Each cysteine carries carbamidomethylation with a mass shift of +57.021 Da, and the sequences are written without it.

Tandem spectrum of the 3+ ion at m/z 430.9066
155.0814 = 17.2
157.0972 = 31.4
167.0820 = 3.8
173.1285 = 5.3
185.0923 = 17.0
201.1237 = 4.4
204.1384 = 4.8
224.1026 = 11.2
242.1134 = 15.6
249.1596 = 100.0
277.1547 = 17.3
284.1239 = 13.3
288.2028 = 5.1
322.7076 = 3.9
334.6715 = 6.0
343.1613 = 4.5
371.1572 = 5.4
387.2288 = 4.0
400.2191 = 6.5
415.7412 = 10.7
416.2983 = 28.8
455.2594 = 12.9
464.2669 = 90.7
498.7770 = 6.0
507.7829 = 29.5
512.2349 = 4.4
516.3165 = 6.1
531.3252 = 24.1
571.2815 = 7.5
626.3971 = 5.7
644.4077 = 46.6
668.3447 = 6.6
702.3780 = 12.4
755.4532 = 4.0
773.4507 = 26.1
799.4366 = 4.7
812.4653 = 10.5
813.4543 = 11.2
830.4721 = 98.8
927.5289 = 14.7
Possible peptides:
1. YLSPGELDRIK (confidence 99%)
Mods: none | Monoisotopic mass: 1289.6980 Da | Share of listed intensity explained: 91% | Neutral mass: 1289.698 Da | Stretches of unproven order: Y1-L2, R9-K11
Explained peaks:
155.0814 = 17.2 internal PG
157.0972 = 31.4 internal SP-CO
167.0820 = 3.8 internal SP-H2O
173.1285 = 5.3 internal LS-CO
185.0923 = 17.0 internal SP
201.1237 = 4.4 internal LS
204.1384 = 4.8 ?
224.1026 = 11.2 internal SPG-H2O
242.1134 = 15.6 internal SPG
249.1596 = 100.0 a2
277.1547 = 17.3 b2
284.1239 = 13.3 internal PGE
288.2028 = 5.1 ?
322.7076 = 3.9 y5^2
334.6715 = 6.0 ?
343.1613 = 4.5 ?
371.1572 = 5.4 internal SPGE
387.2288 = 4.0 y6^2
400.2191 = 6.5 ?
415.7412 = 10.7 y7^2
416.2983 = 28.8 y3
455.2594 = 12.9 y8-H2O^2
464.2669 = 90.7 y8^2
498.7770 = 6.0 y9-H2O^2
507.7829 = 29.5 y9^2
512.2349 = 4.4 internal PGELD
516.3165 = 6.1 ?
531.3252 = 24.1 y4
571.2815 = 7.5 ?
626.3971 = 5.7 y5-H2O
644.4077 = 46.6 y5
668.3447 = 6.6 ?
702.3780 = 12.4 ?
755.4532 = 4.0 ?
773.4507 = 26.1 y6
799.4366 = 4.7 ?
812.4653 = 10.5 y7-H2O
813.4543 = 11.2 y7-NH3
830.4721 = 98.8 y7
927.5289 = 14.7 y8

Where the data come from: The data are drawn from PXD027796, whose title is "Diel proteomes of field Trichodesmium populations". Sample conditions: organism: Trichodesmium; material: colonies of mixed morphology; setting: open ocean surface, subtropical Atlantic; extract: SDS protein extract, tryptic digest. The digestion used trypsin. Data acquired on Q Exactive HF.